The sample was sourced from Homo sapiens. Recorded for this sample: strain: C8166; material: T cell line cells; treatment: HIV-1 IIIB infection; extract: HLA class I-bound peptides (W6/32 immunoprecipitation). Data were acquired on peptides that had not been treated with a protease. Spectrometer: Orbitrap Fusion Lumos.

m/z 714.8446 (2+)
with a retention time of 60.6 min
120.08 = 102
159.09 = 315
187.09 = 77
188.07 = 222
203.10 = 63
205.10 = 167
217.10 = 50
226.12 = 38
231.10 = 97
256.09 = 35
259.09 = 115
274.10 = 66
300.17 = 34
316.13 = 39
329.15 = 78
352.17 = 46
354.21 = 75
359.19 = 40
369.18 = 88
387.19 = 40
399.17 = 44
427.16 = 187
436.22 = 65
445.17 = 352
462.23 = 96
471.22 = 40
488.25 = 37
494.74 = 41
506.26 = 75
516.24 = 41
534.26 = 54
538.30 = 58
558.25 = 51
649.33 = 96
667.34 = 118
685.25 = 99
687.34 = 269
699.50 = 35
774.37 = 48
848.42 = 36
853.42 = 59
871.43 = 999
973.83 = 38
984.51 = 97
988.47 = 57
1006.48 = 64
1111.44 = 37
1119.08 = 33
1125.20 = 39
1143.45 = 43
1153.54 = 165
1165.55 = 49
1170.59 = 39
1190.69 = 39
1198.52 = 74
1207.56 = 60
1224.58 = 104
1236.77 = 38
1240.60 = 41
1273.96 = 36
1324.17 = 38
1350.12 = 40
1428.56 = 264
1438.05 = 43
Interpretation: EEWLPSPQKEW - confident
Modified residues: none
Molecular formula: C67H93N15O20
Monoisotopic mass: 1427.6721 Da
Mass error: +1.8 ppm
Matched intensity: 58%
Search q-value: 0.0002
Source protein: Immunoglobulin superfamily member 3 (IGSF3, O75054)
Organism: Homo sapiens
Residues whose order the peaks leave open: P7-Q8, K9-E10
Peak assignments: y1 +W at 205.10; y3 +KE at 462.23; y5 +PQ at 687.34; y6 +S at 774.37; y7 +P at 871.43; y7^2 at 436.22; y8 +L at 984.51; y9 +W at 1170.59; b2 +EE at 259.09; b3 +W at 445.17; b4 +L at 558.25; b10 at 1224.58; y1-H2O at 187.09; y2-H2O at 316.13; y7-H2O at 853.42; b3-H2O at 427.16; b10-NH3 at 1207.56; a2 at 231.10; int PQ at 226.12; int WL at 300.17; int PQK at 354.21; int PSPQK at 538.30; int PSPQKE at 667.34; Imm-W at 159.09